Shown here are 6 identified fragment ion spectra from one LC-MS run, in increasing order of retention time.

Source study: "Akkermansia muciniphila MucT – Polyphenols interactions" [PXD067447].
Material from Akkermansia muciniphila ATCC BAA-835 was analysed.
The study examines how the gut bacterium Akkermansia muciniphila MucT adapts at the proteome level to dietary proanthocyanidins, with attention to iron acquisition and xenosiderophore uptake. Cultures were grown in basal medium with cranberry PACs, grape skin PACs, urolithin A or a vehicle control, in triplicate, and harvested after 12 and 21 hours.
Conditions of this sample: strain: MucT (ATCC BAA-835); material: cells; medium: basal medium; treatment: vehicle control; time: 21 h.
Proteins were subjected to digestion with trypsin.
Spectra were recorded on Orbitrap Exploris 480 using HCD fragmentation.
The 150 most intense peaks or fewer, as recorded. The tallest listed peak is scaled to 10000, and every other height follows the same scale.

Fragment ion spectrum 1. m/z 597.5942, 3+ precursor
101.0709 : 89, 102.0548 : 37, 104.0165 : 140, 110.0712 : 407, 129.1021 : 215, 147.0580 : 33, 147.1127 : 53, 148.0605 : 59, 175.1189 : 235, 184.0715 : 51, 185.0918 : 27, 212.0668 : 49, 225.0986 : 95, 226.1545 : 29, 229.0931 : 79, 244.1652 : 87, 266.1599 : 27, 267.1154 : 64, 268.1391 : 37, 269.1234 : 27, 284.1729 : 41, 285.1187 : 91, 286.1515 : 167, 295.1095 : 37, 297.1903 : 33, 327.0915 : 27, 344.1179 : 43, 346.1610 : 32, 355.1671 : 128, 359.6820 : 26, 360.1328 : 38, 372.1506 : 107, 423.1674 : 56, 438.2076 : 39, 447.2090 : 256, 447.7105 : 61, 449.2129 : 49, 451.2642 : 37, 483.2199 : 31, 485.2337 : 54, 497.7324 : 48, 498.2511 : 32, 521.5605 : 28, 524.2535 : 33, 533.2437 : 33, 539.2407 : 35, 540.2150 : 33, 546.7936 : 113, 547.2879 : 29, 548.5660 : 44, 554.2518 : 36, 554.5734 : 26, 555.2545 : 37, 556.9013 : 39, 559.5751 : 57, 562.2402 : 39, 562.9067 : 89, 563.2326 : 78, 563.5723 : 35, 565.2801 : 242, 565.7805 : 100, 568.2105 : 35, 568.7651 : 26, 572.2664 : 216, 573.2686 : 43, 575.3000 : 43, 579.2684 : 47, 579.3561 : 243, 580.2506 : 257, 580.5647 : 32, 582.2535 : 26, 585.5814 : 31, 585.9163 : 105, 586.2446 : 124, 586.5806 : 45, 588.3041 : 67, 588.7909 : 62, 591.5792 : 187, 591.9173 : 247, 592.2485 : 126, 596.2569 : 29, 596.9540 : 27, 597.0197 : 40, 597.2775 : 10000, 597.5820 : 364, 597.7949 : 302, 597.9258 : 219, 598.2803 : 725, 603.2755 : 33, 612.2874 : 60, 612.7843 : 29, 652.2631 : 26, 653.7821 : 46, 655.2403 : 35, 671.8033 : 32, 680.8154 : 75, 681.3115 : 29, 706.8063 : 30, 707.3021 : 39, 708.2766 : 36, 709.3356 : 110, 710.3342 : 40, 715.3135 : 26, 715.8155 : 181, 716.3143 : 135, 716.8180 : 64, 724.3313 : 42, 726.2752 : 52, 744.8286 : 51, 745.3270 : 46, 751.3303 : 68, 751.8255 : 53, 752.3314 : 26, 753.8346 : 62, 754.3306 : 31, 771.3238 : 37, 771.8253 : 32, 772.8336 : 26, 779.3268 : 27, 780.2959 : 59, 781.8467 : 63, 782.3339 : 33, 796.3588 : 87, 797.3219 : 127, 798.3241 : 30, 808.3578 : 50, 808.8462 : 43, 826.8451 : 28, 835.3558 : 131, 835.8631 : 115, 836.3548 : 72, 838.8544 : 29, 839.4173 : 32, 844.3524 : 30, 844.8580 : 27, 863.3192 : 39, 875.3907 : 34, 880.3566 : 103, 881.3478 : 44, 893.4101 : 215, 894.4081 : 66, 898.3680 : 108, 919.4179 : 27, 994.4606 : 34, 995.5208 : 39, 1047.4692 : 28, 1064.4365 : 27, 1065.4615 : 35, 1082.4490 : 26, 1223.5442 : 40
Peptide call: NNDSHSAATPSHSISHE [99%]
Identified fragments: 102.0548 = E immonium | 110.0712 = H immonium | 148.0605 = y1 | 185.0918 = int(PS) | 212.0668 = b2-NH3 | 225.0986 = int(SH) | 229.0931 = b2 | 285.1187 = y2 | 327.0915 = b3-NH3 | 344.1179 = b3 | 346.1610 = y6-H2O++ | 355.1671 = y6++ | 372.1506 = y3 | 438.2076 = y8-H2O++ | 447.2090 = y8++ | 447.7105 = y8++ isotope | 483.2199 = y14+++ | 485.2337 = y4 | 497.7324 = y9++ | 524.2535 = y10-H2O++ | 533.2437 = y10++ | 540.2150 = a5 | 554.2518 = y5-H2O | 568.2105 = b5 | 568.7651 = y11++ | 572.2664 = y5 | 573.2686 = y5 isotope | 591.9173 = parent-NH3+++ | 592.2485 = parent-NH3+++ isotope | 603.2755 = y12-H2O++ | 612.2874 = y12++ | 612.7843 = y12++ isotope | 653.7821 = b13++ | 655.2403 = b6 | 671.8033 = y13-H2O++ | 680.8154 = y13++ | 681.3115 = y13++ isotope | 708.2766 = b7-H2O | 709.3356 = y6 | 710.3342 = y6 isotope | 724.3313 = y14++ | 726.2752 = b7 | 744.8286 = b15-H2O++ | 745.3270 = b15-H2O++ isotope | 753.8346 = b15++ | 754.3306 = b15++ isotope | 780.2959 = b8-NH3 | 781.8467 = y15++ | 796.3588 = y7 | 797.3219 = b8 | 798.3241 = b8 isotope | 838.8544 = y16++ | 875.3907 = y8-H2O | 880.3566 = b9-H2O | 881.3478 = b9-NH3 | 893.4101 = y8 | 894.4081 = y8 isotope | 898.3680 = b9 | 994.4606 = y9 | 1064.4365 = b11-H2O | 1082.4490 = b11

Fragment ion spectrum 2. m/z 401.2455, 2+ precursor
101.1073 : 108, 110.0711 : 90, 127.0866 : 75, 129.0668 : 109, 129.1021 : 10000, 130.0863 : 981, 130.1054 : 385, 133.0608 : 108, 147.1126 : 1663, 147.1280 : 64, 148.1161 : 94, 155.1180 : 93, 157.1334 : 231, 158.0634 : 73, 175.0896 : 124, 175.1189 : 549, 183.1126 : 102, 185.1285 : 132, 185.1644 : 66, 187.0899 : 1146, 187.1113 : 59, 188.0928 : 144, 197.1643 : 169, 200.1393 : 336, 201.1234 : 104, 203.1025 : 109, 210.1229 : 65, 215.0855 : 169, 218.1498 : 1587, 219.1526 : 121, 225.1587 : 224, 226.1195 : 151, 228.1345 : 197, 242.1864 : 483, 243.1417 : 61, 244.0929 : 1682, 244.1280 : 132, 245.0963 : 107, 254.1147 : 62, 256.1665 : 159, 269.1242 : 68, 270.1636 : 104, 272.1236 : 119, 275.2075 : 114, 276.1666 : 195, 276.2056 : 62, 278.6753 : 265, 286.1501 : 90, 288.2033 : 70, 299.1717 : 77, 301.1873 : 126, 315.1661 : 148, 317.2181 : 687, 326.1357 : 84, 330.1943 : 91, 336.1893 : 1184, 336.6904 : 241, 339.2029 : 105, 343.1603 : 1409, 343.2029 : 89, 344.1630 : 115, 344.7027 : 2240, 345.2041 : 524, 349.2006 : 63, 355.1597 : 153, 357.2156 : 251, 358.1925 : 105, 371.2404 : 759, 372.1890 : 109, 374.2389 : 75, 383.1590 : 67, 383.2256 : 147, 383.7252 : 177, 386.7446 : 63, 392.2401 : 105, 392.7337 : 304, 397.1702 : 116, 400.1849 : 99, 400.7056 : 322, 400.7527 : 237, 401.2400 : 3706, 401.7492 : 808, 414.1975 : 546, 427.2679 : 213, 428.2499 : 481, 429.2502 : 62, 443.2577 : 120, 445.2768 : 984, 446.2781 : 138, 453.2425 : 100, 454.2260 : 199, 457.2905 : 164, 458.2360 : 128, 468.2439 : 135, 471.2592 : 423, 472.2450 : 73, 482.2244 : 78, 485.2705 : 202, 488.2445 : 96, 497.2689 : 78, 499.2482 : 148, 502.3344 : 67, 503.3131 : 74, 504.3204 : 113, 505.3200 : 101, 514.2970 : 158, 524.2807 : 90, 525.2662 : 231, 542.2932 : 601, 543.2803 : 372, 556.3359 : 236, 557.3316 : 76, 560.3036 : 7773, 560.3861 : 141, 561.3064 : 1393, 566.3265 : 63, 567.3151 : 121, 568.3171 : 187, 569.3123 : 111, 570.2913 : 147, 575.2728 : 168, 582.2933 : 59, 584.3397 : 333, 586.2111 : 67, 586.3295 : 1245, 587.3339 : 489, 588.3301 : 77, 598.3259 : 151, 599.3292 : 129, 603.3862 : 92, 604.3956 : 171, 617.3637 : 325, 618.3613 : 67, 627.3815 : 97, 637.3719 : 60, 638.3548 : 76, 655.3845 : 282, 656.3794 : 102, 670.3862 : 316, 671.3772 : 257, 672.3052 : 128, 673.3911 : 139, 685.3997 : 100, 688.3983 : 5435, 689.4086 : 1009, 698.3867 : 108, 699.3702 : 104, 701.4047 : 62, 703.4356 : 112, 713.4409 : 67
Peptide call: LAATQGLK [95%]
Identified fragments: 101.1073 = K immonium | 129.1021 = y1-H2O | 130.0863 = y1-NH3 | 130.1054 = y1-H2O isotope | 147.1126 = y1 | 148.1161 = y1 isotope | 157.1334 = a2 | 185.1285 = b2 | 226.1195 = int(AAT-H2O) | 242.1864 = y2-H2O | 244.1280 = int(AAT) | 256.1665 = b3 | 299.1717 = int(QGL) | 317.2181 = y3 | 336.1893 = y7-NH3++ | 336.6904 = y7-NH3++ isotope | 339.2029 = b4-H2O | 344.7027 = y7++ | 345.2041 = y7++ isotope | 357.2156 = b4 | 372.1890 = int(AATQ) | 392.2401 = parent-H2O++ | 392.7337 = parent-NH3++ | 427.2679 = y4-H2O | 428.2499 = y4-NH3 | 429.2502 = y4-NH3 isotope | 445.2768 = y4 | 446.2781 = y4 isotope | 468.2439 = b5-NH3 | 485.2705 = b5 | 514.2970 = a6 | 524.2807 = b6-H2O | 525.2662 = b6-NH3 | 542.2932 = b6 | 617.3637 = y6 | 618.3613 = y6 isotope | 637.3719 = b7-H2O | 638.3548 = b7-NH3 | 670.3862 = y7-H2O | 671.3772 = y7-NH3 | 688.3983 = y7

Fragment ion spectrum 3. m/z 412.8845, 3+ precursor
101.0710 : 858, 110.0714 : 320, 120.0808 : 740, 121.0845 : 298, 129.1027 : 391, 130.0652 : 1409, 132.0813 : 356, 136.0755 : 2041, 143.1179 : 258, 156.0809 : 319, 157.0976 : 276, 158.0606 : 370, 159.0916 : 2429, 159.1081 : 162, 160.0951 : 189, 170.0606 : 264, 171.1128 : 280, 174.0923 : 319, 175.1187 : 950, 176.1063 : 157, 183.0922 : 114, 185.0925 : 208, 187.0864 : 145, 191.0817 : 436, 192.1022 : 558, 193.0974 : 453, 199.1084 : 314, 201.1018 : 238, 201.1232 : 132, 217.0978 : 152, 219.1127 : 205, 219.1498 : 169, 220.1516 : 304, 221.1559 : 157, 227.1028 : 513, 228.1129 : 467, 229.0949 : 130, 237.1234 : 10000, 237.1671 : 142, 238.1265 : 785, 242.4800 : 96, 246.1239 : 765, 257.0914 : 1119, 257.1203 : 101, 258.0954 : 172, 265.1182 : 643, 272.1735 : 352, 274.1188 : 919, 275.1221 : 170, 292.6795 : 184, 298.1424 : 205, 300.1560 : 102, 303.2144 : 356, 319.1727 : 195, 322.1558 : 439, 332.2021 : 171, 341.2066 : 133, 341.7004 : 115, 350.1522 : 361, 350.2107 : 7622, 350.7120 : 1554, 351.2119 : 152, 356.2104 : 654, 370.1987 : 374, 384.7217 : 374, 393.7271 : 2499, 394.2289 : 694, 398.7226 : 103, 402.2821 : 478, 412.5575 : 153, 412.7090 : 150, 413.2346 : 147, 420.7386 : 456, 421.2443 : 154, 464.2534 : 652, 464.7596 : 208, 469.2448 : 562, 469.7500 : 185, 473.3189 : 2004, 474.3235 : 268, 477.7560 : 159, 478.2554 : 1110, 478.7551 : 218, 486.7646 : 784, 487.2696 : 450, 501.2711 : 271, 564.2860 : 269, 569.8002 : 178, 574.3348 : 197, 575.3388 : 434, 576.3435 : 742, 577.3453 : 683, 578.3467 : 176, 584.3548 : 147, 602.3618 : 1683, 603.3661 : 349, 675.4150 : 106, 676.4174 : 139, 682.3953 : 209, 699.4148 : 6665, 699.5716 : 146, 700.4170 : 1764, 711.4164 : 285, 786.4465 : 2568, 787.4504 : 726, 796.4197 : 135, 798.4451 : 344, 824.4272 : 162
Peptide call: TYWSPEAVKR [99%]
Identified fragments: 136.0755 = Y immonium | 143.1179 = int(AV-CO) | 157.0976 = int(SP-CO) | 159.0916 = W immonium | 160.0951 = W immonium isotope | 171.1128 = int(AV) | 175.1187 = y1 | 185.0925 = int(SP) | 199.1084 = int(PE-CO) | 227.1028 = int(PE) | 237.1234 = a2 | 238.1265 = a2 isotope | 246.1239 = int(WS-CO) | 265.1182 = b2 | 274.1188 = int(WS) | 275.1221 = int(WS) isotope | 292.6795 = y5-H2O++ | 298.1424 = int(PEA) | 300.1560 = int(EAV) | 303.2144 = y2 | 322.1558 = int(YW-CO) | 341.2066 = y6-H2O++ | 341.7004 = y6-NH3++ | 350.1522 = int(YW) | 350.2107 = y6++ | 350.7120 = y6++ isotope | 351.2119 = y6++ 2nd isotope | 384.7217 = y7-H2O++ | 393.7271 = y7++ | 394.2289 = y7++ isotope | 402.2821 = y3 | 473.3189 = y4 | 474.3235 = y4 isotope | 477.7560 = y8-H2O++ | 478.2554 = y8-NH3++ | 478.7551 = y8-NH3++ isotope | 486.7646 = y8++ | 487.2696 = y8++ isotope | 584.3548 = y5-H2O | 602.3618 = y5 | 603.3661 = y5 isotope | 699.4148 = y6 | 700.4170 = y6 isotope | 786.4465 = y7 | 787.4504 = y7 isotope

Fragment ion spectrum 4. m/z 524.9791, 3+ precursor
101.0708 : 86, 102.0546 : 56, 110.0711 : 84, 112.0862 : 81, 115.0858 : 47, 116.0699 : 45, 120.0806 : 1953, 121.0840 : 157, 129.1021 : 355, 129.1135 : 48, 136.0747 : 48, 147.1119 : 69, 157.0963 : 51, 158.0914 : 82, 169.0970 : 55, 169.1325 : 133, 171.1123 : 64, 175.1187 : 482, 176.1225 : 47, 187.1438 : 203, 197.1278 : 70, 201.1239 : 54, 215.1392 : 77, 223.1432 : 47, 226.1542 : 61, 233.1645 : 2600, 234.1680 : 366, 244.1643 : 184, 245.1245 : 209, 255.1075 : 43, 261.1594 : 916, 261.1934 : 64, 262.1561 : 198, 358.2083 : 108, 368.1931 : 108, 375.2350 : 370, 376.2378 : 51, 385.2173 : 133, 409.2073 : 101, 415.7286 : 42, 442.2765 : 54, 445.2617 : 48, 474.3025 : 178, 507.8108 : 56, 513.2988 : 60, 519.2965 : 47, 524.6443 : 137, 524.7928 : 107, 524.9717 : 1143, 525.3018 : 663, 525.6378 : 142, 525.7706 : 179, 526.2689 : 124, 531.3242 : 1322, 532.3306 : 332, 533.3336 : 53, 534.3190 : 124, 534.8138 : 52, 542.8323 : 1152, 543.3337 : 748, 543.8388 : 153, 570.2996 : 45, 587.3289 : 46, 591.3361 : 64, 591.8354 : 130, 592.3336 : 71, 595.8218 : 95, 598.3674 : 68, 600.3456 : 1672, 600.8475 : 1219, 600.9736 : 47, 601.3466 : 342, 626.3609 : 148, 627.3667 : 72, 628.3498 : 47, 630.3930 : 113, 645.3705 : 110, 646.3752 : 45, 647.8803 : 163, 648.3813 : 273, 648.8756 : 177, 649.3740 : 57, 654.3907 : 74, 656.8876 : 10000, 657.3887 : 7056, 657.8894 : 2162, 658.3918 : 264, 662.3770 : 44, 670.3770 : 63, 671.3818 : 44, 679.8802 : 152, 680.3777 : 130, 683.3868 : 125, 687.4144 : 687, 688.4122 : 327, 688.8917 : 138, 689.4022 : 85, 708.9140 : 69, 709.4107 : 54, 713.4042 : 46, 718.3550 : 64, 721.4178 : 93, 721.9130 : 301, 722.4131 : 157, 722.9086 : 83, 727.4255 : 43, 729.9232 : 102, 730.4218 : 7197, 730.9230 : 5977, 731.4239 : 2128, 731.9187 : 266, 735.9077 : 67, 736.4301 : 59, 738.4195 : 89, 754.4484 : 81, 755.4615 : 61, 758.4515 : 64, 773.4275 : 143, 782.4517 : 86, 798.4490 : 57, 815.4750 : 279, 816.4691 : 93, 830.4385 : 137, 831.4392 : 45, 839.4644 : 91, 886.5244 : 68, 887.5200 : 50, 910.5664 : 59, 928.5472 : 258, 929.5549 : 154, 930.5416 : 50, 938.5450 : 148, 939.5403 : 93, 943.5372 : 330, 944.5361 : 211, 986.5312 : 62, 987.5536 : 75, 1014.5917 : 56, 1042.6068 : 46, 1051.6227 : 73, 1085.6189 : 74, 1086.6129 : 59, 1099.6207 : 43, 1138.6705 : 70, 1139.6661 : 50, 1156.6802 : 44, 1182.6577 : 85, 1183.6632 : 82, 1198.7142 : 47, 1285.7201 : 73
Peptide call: IFIDRLQGVGVISR [99%]
Identified fragments: 101.0708 = Q immonium | 112.0862 = R-NH3 immonium | 120.0806 = F immonium | 121.0840 = F immonium isotope | 129.1021 = int(GV-CO) | 129.1135 = R immonium | 157.0963 = int(GV) | 158.0914 = y1-NH3 | 175.1187 = y1 | 176.1225 = y1 isotope | 201.1239 = int(IS) | 233.1645 = a2 | 234.1680 = a2 isotope | 245.1245 = y2-NH3 | 261.1594 = b2 | 358.2083 = y3-NH3 | 375.2350 = y3 | 376.2378 = y3 isotope | 385.2173 = int(IDR) | 474.3025 = y4 | 531.3242 = y5 | 532.3306 = y5 isotope | 533.3336 = y5 2nd isotope | 534.3190 = y10-NH3++ | 542.8323 = y10++ | 543.3337 = y10++ isotope | 543.8388 = y10++ 2nd isotope | 591.3361 = b11-NH3++ | 591.8354 = y11-NH3++ | 592.3336 = y11-NH3++ isotope | 600.3456 = y11++ | 600.8475 = y11++ isotope | 601.3466 = y11++ 2nd isotope | 628.3498 = b5-NH3 | 630.3930 = y6 | 645.3705 = b5 | 646.3752 = b5 isotope | 647.8803 = b12-NH3++ | 656.8876 = y12++ | 657.3887 = y12++ isotope | 657.8894 = y12++ 2nd isotope | 658.3918 = y12++ 3rd isotope | 687.4144 = y7 | 688.4122 = y7 isotope | 721.4178 = y13-H2O++ | 721.9130 = y13-NH3++ | 722.4131 = y13-NH3++ isotope | 722.9086 = y13-NH3++ 2nd isotope | 730.4218 = y13++ | 730.9230 = y13++ isotope | 731.4239 = y13++ 2nd isotope | 758.4515 = b6 | 798.4490 = y8-NH3 | 815.4750 = y8 | 943.5372 = b8 | 944.5361 = b8 isotope | 1042.6068 = b9 | 1099.6207 = b10 | 1182.6577 = y11-NH3 | 1183.6632 = y11-NH3 isotope

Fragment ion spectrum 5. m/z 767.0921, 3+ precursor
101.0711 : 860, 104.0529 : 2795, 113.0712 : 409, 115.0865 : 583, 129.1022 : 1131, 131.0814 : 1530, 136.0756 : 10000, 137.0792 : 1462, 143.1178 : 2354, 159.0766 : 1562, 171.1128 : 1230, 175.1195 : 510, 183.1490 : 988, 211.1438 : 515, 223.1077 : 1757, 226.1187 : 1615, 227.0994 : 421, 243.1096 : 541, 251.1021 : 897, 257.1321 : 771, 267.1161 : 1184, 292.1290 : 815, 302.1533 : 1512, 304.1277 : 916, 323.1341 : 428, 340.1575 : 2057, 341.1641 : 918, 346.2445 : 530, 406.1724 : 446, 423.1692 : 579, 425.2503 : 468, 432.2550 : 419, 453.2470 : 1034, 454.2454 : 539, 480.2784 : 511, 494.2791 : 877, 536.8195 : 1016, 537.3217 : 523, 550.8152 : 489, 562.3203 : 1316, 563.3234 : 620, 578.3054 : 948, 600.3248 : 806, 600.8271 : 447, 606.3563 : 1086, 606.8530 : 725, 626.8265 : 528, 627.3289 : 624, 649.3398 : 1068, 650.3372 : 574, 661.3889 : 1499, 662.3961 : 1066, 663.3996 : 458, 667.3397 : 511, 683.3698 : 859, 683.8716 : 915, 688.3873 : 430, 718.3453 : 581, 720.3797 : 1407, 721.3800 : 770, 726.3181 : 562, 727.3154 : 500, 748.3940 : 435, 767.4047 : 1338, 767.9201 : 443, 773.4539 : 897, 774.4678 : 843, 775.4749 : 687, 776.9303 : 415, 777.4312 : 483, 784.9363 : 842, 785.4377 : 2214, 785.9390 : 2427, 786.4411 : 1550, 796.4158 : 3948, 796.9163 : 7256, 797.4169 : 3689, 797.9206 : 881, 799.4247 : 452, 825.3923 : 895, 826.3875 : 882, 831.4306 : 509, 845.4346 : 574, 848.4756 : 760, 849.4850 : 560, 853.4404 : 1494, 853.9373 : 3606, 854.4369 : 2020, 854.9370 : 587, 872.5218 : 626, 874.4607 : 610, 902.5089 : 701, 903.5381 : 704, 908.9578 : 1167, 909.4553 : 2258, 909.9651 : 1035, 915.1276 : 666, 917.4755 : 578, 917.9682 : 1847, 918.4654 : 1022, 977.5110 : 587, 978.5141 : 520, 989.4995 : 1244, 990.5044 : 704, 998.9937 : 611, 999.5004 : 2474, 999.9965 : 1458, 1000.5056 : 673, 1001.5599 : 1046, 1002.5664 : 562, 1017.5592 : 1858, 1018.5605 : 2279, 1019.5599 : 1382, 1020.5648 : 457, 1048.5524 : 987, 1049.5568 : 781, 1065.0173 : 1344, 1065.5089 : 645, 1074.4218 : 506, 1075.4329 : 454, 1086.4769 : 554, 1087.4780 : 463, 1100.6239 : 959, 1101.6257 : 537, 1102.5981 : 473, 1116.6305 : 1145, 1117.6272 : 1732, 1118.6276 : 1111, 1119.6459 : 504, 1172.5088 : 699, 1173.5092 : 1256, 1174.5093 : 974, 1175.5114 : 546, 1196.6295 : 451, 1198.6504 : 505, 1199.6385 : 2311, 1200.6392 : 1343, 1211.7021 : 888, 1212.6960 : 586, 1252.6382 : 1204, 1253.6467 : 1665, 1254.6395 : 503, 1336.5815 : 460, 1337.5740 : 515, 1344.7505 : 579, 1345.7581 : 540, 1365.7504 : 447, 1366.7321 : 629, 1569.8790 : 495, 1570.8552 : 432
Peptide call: MRFPKVDIIPISALNGDGISR [90%]
Identified fragments: 104.0529 = M immonium | 175.1195 = y1 | 432.2550 = y4 | 494.2791 = b8++ | 550.8152 = b9++ | 600.3248 = y12++ | 600.8271 = y12++ isotope | 718.3453 = y7 | 831.4306 = y8 | 848.4756 = b15++ | 874.4607 = b7 | 989.4995 = y10 | 990.5044 = y10 isotope | 1100.6239 = b9 | 1101.6257 = b9 isotope | 1102.5981 = y11 | 1199.6385 = y12 | 1200.6392 = y12 isotope
Likely interfering peptide: ASYSMEPSHFEQVPQNLVDQIVSEKAK [z=4] - 159.0766 = b2 | 346.2445 = y3 | 562.3203 = y5 | 661.3889 = y6 | 774.4678 = y7 | 1017.5592 = y9 | 1116.6305 = y10

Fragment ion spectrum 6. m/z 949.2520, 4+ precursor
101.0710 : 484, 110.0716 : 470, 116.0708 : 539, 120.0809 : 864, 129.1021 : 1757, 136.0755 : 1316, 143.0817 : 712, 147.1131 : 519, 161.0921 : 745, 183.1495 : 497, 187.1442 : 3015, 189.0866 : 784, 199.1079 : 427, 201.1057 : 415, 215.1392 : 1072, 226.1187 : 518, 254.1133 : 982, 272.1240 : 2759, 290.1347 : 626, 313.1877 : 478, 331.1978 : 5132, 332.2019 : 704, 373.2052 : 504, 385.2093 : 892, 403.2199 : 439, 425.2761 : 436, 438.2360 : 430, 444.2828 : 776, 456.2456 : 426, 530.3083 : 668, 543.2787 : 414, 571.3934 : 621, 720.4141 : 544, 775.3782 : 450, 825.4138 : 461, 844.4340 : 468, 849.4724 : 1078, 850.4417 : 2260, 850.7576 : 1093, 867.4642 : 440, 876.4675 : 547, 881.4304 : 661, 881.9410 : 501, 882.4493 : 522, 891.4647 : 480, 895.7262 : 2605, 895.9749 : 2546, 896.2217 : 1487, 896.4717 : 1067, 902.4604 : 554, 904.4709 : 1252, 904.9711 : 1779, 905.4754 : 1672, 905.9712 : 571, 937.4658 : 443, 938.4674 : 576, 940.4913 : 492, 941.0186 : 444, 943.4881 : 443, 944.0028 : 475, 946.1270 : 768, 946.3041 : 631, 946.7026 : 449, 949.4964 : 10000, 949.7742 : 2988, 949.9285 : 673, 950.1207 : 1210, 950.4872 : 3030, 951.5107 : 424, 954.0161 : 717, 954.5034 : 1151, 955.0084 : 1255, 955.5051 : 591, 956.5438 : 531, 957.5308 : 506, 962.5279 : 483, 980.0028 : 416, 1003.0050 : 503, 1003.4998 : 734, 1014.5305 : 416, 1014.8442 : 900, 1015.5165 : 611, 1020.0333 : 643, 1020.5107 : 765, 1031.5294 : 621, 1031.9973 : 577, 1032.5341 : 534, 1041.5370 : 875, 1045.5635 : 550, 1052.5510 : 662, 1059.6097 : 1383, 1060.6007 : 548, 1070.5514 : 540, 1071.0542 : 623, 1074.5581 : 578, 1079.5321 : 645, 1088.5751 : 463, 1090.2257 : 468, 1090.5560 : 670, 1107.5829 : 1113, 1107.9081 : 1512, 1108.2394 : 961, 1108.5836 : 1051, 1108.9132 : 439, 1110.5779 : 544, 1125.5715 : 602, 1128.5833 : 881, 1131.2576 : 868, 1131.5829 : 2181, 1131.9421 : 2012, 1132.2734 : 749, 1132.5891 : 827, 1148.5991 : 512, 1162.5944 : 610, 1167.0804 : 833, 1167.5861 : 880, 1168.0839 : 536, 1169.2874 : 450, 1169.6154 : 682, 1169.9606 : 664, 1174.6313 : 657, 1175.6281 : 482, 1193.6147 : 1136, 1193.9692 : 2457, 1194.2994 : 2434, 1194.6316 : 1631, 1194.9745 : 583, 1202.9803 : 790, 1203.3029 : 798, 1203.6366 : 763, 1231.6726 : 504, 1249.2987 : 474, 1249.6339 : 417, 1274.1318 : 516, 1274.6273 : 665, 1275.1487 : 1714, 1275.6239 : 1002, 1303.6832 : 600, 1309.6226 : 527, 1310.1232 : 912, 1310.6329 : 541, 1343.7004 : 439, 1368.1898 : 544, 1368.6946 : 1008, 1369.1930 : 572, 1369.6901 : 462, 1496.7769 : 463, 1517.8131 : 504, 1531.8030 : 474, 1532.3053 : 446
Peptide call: STTLASIVDFINQDRHDHIITLEDPIEYLIPSK [90%]
Identified fragments: 101.0710 = Q immonium | 110.0716 = H immonium | 120.0809 = F immonium | 129.1021 = y1-H2O | 136.0755 = Y immonium | 147.1131 = y1 | 161.0921 = a2 | 189.0866 = b2 | 272.1240 = b3-H2O | 290.1347 = b3 | 313.1877 = y3-H2O | 331.1978 = y3 | 332.2019 = y3 isotope | 385.2093 = b4-H2O | 403.2199 = b4 | 444.2828 = y4 | 456.2456 = b5-H2O | 530.3083 = y9++ | 543.2787 = b6-H2O | 849.4724 = y7 | 941.0186 = y16++ | 1059.6097 = y9 | 1107.5829 = y28+++ | 1107.9081 = y28+++ isotope | 1108.2394 = y28+++ 2nd isotope | 1108.5836 = y28+++ 3rd isotope | 1131.2576 = y29+++ | 1131.5829 = y29+++ isotope | 1174.6313 = y10 | 1175.6281 = y10 isotope | 1193.6147 = y20-H2O++ | 1303.6832 = y11 | 1368.1898 = b24++ | 1368.6946 = b24++ isotope | 1369.1930 = b24++ 2nd isotope | 1369.6901 = b24++ 3rd isotope | 1517.8131 = y13